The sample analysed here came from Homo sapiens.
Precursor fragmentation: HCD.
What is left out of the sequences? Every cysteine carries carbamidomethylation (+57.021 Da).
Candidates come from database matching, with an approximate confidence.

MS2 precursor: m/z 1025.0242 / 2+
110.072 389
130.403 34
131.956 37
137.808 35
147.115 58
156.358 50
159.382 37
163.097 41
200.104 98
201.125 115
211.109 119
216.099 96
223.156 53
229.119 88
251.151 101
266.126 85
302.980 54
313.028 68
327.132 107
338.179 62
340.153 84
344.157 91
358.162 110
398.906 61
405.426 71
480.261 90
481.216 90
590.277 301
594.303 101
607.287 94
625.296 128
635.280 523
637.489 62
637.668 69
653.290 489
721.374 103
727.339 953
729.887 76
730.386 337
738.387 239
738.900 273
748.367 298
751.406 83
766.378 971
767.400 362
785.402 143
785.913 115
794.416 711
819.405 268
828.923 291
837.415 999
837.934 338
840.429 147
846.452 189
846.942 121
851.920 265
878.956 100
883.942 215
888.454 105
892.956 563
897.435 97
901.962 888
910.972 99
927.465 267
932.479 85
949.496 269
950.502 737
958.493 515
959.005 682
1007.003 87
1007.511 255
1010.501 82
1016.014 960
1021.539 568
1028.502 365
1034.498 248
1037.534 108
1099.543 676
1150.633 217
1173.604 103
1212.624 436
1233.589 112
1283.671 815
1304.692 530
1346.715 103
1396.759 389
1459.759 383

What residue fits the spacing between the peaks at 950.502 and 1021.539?
Difference 71.037, in line with alanine (A) (residue mass 71.037).

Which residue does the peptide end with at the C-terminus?
Aspartate, D.

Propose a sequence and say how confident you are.
EVEASHLALATSIHQSQLD (prob. 99%)

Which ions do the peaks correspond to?
110.072 = imm(H); 201.125 = a2+; 211.109 = b2-H2O+; 216.099 = QS internal; 223.156 = HL-CO internal; 229.119 = b2+; 251.151 = HL internal; 266.126 = HQ internal; 340.153 = b3-H2O+; 344.157 = QSQ internal; 358.162 = b3+; 481.216 = HQSQ internal; 590.277 = y5+; 625.296 = a6+; 635.280 = b6-H2O+; 653.290 = b6+; 721.374 = b14-H2O++; 727.339 = y6+; 730.386 = b14++; 738.387 = a7+; 748.367 = b7-H2O+; 766.378 = b7+; 767.400 = y14++; 785.402 = b15-H2O++; 785.913 = b15-NH3++; 794.416 = b15++; 819.405 = b8-H2O+; 828.923 = b16-H2O++; 837.415 = b8+; 837.934 = b16++; 840.429 = y7+; 846.452 = y16++; 892.956 = b17-H2O++; 901.962 = b17++; 910.972 = y17++; 927.465 = y8+; 932.479 = b9-H2O+; 949.496 = b18-H2O++; 950.502 = b9+; 958.493 = b18++; 1010.501 = y9-H2O+; 1016.014 = prec-H2O++; 1021.539 = b10+; 1028.502 = y9+; 1099.543 = y10+; 1212.624 = y11+; 1283.671 = y12+; 1304.692 = b13-H2O+; 1396.759 = y13+; 1459.759 = b14+

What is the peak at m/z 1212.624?
Ion: y11+. m/z: 1212.624. Corresponds to the last 11 residues (LATSIHQSQLD), charge 1+.